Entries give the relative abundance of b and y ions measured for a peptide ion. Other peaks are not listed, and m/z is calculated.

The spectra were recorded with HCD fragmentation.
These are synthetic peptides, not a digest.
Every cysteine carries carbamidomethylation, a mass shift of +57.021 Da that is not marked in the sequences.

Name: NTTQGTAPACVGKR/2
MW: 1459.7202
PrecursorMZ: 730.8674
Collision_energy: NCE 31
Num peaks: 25
175.12 148 y1
216.10 349 b2
303.21 14 y2
317.15 40 b3
360.24 88 y3
394.22 58 y7++
429.73 22 y8++
445.20 29 b4
459.30 47 y4
480.26 10 y9++
502.23 48 b5
508.77 37 y10++
572.80 83 y11++
603.27 31 b6
619.33 72 y5
623.32 230 y12++
673.85 57 y13++
690.37 59 y6
787.42 999 y7
842.40 12 b9
858.46 392 y8
959.51 244 y9
1016.53 755 y10
1144.59 274 y11
1245.64 145 y12

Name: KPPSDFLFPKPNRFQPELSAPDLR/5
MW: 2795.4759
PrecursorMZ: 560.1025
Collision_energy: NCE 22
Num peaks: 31
175.12 11 y1
226.15 40 b2
250.65 999 y4++
263.14 5 b5++
286.16 70 y5++
288.20 220 y2
329.68 10 y6++
336.67 15 b6++
393.21 25 b7++
403.23 106 y3
450.74 7 y8++
466.75 17 b8++
499.27 13 y9++
500.28 909 y4
525.27 86 b5
571.32 95 y5
600.66 103 b15+++
622.34 161 y16+++
658.35 83 y6
671.36 273 y17+++
672.34 161 b6
676.02 318 b17+++
709.06 116 y18+++
713.72 258 b18+++
742.73 430 b19+++
758.08 14 y19+++
766.41 278 b20+++
771.44 18 y7
785.42 69 b7
820.43 34 y14++
932.49 30 b8

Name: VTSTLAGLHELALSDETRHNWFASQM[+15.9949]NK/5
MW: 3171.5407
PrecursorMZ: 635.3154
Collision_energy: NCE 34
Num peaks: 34
131.08 24 y2++
147.11 220 y1
201.12 999 b2
261.16 288 y2
312.14 50 y5++
347.66 19 y6++
408.19 332 y3
421.20 34 y7++
502.29 21 b5
536.25 90 y4
622.94 38 y15+++
623.28 500 y5
632.33 42 b18+++
660.64 52 y16+++
694.32 638 y6
717.84 29 y11++
768.36 127 y12++
810.71 186 y20+++
832.88 106 y13++
841.39 321 y7
867.42 92 y22+++
890.40 83 y14++
891.09 179 y23+++
928.79 146 y24+++
933.91 201 y15++
962.47 65 y25+++
990.46 135 y16++
991.48 90 y26+++
1009.49 51 b27+++
1025.97 183 y17++
1027.47 99 y8
1082.52 155 y18++
1147.04 121 y19++
1215.57 65 y20++

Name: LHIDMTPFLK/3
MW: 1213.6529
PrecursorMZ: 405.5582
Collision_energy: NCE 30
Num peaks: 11
147.11 335 y1
251.15 683 b2
252.66 356 y4++
260.20 495 y2
364.23 136 b3
407.27 259 y3
479.26 863 b4
504.32 999 y4
605.37 59 y5
610.30 313 b5
711.35 22 b6

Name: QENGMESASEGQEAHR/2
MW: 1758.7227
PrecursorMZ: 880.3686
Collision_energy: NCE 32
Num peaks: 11
175.12 433 y1
312.18 418 y2
383.21 294 y3
512.26 324 y4
697.34 522 y6
826.38 323 y7
913.41 954 y8
984.45 687 y9
1071.48 999 y10
1200.52 655 y11
1388.59 434 y13

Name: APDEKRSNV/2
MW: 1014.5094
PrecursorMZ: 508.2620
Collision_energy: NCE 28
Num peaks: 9
118.09 89 y1
169.10 54 b2
284.12 73 b3
424.22 221 y7++
449.72 153 b8++
472.74 999 y8++
603.36 113 y5
732.40 155 y6
847.43 371 y7

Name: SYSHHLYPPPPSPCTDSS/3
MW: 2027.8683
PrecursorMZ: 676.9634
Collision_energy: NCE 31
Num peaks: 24
193.08 324 y2
251.10 27 b2
308.11 22 y3
363.17 55 b6++
409.16 37 y4
444.70 224 b7++
493.23 540 b8++
541.76 367 b9++
590.28 166 b10++
612.25 162 b5
638.81 25 b11++
666.24 235 y6
682.33 104 b12++
725.34 345 b6
810.87 24 b14++
850.32 45 y8
888.40 999 b7
947.38 108 y9
985.45 132 b8
1044.43 46 y10
1082.51 85 b9
1141.48 19 y11
1179.56 29 b10
1363.64 29 b12

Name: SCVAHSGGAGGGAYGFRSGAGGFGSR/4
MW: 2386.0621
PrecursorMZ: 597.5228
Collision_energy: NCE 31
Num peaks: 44
175.12 41 y1
233.62 12 y4++
248.07 185 b2
278.12 20 b5++
319.17 66 y3
347.14 29 b3
378.66 20 b8++
414.18 31 b9++
418.18 16 b4
440.21 96 y13+++
442.69 28 b10++
466.24 25 y4
471.20 58 b11++
476.24 34 y10++
499.71 77 b12++
523.26 28 y5
535.23 25 b13++
549.78 116 y11++
555.23 38 b5
578.29 944 y12++
580.28 107 y6
642.27 28 b6
657.31 146 y22+++
659.82 999 y13++
680.98 114 y23+++
695.34 231 y14++
708.34 118 y8
714.01 264 y24+++
723.85 286 y15++
738.32 14 b25+++
752.36 286 y16++
756.31 111 b8
767.35 59 y25+++
780.87 417 y17++
795.37 41 y9
816.39 41 y18++
827.35 103 b9
844.90 72 y19++
873.41 100 y20++
884.37 54 b10
916.92 168 y21++
941.39 36 b11
998.41 83 b12
1069.45 79 b13

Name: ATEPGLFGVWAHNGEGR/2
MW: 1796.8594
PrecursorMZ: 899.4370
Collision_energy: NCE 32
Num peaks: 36
173.09 65 b2
175.12 33 y1
232.14 188 y2
302.13 36 b3
361.18 18 y3
418.20 140 y4
456.21 43 b5
463.71 39 y8++
513.25 20 y9++
532.25 208 y5
541.76 60 y10++
569.29 73 b6
615.29 148 y11++
669.31 360 y6
671.84 65 y12++
700.35 72 y13++
716.36 34 b7
740.34 517 y7
748.87 999 y14++
773.38 24 b8
812.38 8 b16++
813.39 20 y15++
863.92 9 y16++
872.45 31 b9
926.42 827 y8
1025.49 158 y9
1082.51 721 y10
1129.57 15 b11
1229.58 578 y11
1266.63 24 b12
1342.67 66 y12
1380.67 13 b13
1399.69 112 y13
1496.74 307 y14
1566.73 9 b15
1625.78 11 y15